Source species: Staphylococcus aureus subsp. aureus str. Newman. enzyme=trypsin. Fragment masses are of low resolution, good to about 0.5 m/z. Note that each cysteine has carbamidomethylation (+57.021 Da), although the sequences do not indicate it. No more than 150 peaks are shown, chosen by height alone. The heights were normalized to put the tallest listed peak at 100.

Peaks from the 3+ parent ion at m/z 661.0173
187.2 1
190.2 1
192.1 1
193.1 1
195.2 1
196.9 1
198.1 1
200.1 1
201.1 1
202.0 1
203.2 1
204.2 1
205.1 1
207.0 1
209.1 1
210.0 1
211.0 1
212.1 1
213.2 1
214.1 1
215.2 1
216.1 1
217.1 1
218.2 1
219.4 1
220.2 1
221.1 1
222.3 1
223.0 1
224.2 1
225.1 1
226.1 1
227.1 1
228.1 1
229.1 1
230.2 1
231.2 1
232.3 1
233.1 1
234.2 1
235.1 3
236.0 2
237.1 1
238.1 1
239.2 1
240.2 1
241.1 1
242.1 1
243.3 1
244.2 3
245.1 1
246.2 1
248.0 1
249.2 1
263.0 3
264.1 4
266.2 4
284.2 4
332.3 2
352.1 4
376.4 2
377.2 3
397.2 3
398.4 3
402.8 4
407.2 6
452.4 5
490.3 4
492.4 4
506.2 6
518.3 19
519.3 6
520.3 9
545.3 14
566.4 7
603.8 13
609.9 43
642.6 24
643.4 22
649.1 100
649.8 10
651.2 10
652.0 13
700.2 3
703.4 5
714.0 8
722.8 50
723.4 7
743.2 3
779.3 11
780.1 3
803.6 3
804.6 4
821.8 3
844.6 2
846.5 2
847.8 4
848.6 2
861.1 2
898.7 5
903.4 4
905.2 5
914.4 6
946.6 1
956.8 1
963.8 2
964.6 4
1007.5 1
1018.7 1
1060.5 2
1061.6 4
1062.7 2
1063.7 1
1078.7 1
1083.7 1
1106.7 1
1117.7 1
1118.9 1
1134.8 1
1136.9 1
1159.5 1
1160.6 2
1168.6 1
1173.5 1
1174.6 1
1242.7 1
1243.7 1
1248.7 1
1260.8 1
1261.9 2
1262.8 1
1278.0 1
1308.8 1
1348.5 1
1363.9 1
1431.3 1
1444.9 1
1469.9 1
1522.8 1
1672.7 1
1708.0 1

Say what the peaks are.
- 566.4: y5
- 703.4: y6 +H
- 352.1: y6++
- 804.6: y7 +T
- 402.8: y7++
- 903.4: y8 +V
- 452.4: y8++
- 722.8: y13++
- 779.3: y14++ +L
- 847.8: y15++ +H
- 898.7: y16++ +T
- 609.9: b17+++
- 714.0: y13-H2O++
- 407.2: b4-NH3
- 846.5: b8-H2O
- 1060.5: b10-H2O
- 603.8: b17-H2O+++
- 520.3: b5-NH3 or y14+++

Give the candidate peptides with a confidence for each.
1) QGTHLPVMVDVTHSTGR[+10.0083]K[+8.0142] (0.99)

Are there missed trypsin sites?
The peptide contains none.

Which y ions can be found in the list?
y5, y6, y7, y8, y13, y14, y15 and y16.